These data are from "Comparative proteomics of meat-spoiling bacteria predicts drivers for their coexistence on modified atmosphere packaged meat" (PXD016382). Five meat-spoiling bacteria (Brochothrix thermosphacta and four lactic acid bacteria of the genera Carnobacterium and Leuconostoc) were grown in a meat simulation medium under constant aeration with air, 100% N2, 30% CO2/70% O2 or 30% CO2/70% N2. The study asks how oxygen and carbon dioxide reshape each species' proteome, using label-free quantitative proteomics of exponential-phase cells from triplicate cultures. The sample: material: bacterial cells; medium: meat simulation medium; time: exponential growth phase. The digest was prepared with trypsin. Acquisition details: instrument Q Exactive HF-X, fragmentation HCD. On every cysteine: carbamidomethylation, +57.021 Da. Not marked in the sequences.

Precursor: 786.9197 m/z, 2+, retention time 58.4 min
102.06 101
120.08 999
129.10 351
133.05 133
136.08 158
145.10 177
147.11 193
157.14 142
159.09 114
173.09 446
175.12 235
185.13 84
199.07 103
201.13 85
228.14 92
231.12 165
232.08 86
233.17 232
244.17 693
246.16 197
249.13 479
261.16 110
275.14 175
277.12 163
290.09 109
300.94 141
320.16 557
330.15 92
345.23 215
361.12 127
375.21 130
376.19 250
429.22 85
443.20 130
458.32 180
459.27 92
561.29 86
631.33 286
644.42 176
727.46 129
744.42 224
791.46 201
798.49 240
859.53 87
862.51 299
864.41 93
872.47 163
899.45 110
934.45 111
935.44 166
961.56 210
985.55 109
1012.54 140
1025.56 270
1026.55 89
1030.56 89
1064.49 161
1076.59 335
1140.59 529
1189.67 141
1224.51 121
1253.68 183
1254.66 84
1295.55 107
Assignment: TAFLDYAM[+15.9949]SVIVAR (99%)
Modifications: oxidation on M8; Calculated monoisotopic mass: 1571.8018 Da; Precursor mass error: +14.7 ppm; Explained intensity: 46%; Bonds covered: 10 of 13; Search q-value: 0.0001; Source protein: DNA gyrase subunit A (gyrA, A0A2X0Q2P5); Neutral mass: 1571.825 Da
Annotated peaks: 175.12 = y1, 246.16 = y2, 345.23 = y3, 458.32 = y4, 644.42 = y6, 791.46 = y7, 1025.56 = y9, 1140.59 = y10, 1253.68 = y11, 173.09 = b2, 320.16 = b3, 727.46 = y7-CH4SO, 798.49 = y8-CH4SO, 961.56 = y9-CH4SO, 1076.59 = y10-CH4SO, 1189.67 = y11-CH4SO, 145.10 = a2, 376.19 = int(FLD), 120.08 = imm F, 136.08 = imm Y